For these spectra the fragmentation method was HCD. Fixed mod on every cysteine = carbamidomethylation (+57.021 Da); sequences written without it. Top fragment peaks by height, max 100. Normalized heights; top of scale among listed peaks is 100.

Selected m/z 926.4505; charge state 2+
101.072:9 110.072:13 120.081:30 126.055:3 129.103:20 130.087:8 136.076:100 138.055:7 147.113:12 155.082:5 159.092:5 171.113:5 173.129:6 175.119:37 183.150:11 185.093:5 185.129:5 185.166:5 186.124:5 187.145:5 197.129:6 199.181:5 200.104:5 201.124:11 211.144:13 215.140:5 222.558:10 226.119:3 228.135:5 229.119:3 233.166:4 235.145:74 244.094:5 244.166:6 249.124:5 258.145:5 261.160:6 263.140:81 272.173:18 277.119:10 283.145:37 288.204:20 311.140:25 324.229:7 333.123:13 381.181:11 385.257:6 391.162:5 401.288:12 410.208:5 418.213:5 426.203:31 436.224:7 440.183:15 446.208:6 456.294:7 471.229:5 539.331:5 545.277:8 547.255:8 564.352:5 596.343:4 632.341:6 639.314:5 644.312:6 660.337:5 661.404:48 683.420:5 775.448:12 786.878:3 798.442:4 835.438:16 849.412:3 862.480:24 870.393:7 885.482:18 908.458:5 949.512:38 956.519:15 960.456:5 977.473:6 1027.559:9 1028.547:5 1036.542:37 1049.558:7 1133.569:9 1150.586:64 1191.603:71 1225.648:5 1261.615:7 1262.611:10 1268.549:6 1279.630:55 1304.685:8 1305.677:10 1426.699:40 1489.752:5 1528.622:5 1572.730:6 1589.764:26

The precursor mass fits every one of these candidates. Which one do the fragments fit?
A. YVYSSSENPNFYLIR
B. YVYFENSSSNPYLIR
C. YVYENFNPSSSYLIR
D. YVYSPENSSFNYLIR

Candidate B: YVYFENSSSNPYLIR. The b and y ion matches total 9 for A, 15 for B, 9 for C and 8 for D.

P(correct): 99%
Annotated peaks: 175.119: y1, 288.204: y2, 401.288: y3, 564.352: y4, 661.404: y5, 775.448: y6, 862.480: y7, 949.512: y8, 1036.542: y9, 1150.586: y10, 1279.630: y11, 1426.699: y12, 1589.764: y13, 263.140: b2, 426.203: b3, 1133.569: y10-NH3, 1261.615: y11-H2O, 1262.611: y11-NH3, 1572.730: y13-NH3, 786.878: y13-NH3(2+), 235.145: a2, 244.094: internal-EN, 249.124: internal-FE-CO, 277.119: internal-FE, 283.145: internal-YF-CO, 311.140: internal-YF, 391.162: internal-FEN, 410.208: internal-VYF, 440.183: internal-YFE, 120.081: immonium F, 136.076: immonium Y